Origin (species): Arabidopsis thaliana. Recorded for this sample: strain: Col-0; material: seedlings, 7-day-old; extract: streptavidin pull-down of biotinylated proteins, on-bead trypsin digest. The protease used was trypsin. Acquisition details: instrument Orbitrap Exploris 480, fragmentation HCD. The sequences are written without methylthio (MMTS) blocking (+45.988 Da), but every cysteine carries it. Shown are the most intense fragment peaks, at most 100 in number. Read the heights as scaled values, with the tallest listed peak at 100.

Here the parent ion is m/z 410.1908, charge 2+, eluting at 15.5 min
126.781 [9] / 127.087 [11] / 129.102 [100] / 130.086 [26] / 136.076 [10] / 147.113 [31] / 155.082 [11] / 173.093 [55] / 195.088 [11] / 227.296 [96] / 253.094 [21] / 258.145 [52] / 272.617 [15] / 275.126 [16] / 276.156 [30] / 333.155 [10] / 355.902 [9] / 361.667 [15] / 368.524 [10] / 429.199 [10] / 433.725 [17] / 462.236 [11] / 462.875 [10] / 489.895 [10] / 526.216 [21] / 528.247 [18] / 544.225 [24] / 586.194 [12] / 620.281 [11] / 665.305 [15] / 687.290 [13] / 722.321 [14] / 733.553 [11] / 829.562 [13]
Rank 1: PGHHDEK - 99%
Theoretical neutral mass: 818.3671 Da
Intensity explained: 60%
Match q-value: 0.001
Protein: Dehydrin COR47 (COR47, P31168)
Order not shown by the fragments: none
Identified fragments: 129.10 y(1)-H2O; 258.15 y(2)-H2O; 147.11 y(1); 276.16 y(2); 130.09 y(1)-NH3; 544.23 b(5); 253.09 int HD; 526.22 b(5)-H2O; 528.25 y(4); 275.13 int HH; 272.62 b(5)++; 665.31 y(5); 361.67 y(6)++; 722.32 y(6); 195.09 int GH; 155.08 b(2); 127.09 a(2); 333.16 y(5)++; 429.20 b(4)